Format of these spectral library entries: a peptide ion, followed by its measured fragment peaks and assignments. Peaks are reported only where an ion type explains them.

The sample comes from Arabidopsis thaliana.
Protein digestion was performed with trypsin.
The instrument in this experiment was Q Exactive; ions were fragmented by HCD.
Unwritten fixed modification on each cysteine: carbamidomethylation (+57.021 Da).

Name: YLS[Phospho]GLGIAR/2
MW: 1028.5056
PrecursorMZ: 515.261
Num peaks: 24
136.076 100 Y immonium
175.119 9 y1
229.129 2 y2-NH3
246.156 11 y2
249.160 69 a2
277.155 31 b2
328.198 19 y7-H3PO4++
338.111 3 int. LS[Phospho]G
346.177 6 b3-H3PO4
359.241 5 y3
384.740 24 y8-H3PO4++
403.199 6 b4-H3PO4
416.262 42 y4
433.730 3 y8++
444.153 6 b3
466.272 85 parent-H3PO4++
529.345 9 y5
573.302 2 b6-H3PO4
586.367 32 y6
655.388 88 y7-H3PO4
686.388 5 b7-H3PO4
753.365 57 y7
768.473 32 y8-H3PO4
866.452 4 y8
Confidence in the match: confident